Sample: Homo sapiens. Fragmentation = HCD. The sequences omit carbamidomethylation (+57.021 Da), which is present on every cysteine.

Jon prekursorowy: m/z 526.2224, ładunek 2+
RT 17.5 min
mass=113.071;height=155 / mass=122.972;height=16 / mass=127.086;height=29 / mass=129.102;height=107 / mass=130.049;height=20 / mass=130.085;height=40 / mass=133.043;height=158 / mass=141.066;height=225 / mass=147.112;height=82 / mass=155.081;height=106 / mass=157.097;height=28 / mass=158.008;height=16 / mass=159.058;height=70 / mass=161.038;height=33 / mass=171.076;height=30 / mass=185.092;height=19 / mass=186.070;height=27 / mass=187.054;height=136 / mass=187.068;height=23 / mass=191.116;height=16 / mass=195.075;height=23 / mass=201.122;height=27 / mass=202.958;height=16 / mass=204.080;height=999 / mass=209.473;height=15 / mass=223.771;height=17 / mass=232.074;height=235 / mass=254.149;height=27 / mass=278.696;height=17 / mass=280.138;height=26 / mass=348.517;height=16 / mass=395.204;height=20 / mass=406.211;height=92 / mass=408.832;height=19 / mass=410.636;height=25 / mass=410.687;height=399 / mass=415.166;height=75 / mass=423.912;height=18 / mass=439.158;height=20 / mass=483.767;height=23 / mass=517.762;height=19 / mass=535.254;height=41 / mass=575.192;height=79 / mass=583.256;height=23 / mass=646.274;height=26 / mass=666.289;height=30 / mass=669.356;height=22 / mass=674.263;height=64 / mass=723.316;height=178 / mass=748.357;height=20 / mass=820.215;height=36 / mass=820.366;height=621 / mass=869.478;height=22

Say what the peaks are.
147.112 y1; 406.211 y3; 535.254 y4; 666.289 y5; 723.316 y6; 820.366 y7; 410.687 y7++; 232.074 b2; 129.102 y1-H2O; 130.085 y1-NH3; 133.043 a1; 204.080 a2; 127.086 internal-PG-CO; 155.081 internal-PG; 415.166 internal-PGME; 575.192 internal-PGMEC; 674.263 internal-PGMECV

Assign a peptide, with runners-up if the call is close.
{"CAPGMECVK": "99%"}

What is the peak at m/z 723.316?
For m/z 723.316, the assignment is y6: the last 6 residues (GMECVK), charge 1+.